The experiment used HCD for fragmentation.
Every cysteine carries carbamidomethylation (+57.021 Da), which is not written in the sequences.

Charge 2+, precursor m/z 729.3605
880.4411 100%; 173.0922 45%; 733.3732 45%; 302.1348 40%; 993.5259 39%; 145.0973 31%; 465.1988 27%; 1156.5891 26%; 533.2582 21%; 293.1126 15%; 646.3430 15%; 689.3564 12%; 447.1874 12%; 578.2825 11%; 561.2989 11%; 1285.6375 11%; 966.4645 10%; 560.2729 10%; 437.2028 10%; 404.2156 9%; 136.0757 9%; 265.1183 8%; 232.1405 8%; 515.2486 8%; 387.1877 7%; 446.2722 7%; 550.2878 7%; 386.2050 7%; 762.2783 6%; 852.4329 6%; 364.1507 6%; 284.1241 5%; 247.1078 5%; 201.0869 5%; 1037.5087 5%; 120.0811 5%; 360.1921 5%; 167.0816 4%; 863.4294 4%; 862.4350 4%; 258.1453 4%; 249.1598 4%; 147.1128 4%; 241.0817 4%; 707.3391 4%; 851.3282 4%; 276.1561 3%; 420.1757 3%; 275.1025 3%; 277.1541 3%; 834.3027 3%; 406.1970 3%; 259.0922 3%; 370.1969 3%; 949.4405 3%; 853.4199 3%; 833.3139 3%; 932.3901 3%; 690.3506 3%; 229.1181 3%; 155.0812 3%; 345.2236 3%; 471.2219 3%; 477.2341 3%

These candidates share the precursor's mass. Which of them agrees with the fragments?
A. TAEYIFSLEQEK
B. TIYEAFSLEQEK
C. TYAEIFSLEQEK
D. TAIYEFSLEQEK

A, i.e. TAEYIFSLEQEK.

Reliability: near certain
Peak identities: imm F 120.0811; imm Y 136.0757; a2 145.0973; y1 147.1128; b2-H2O 155.0812; b2 173.0922; int AE 201.0869; int YI-CO 249.1598; y2-H2O 258.1453; int EY-CO 265.1183; int EY-H2O 275.1025; y2 276.1561; int YI 277.1541; b3-H2O 284.1241; int EY 293.1126; b3 302.1348; int AEY 364.1507; y3-H2O 386.2050; y3-NH3 387.1877; y3 404.2156; int EYI 406.1970; a4 437.2028; b4-H2O 447.1874; b4 465.1988; int AEYI 477.2341; y4-H2O 515.2486; y4 533.2582; a5 550.2878; b5-H2O 560.2729; b5 578.2825; y5 646.3430; b6-H2O 707.3391; y6 733.3732; y7-H2O 862.4350; y7 880.4411; y8 993.5259; y9 1156.5891; y10 1285.6375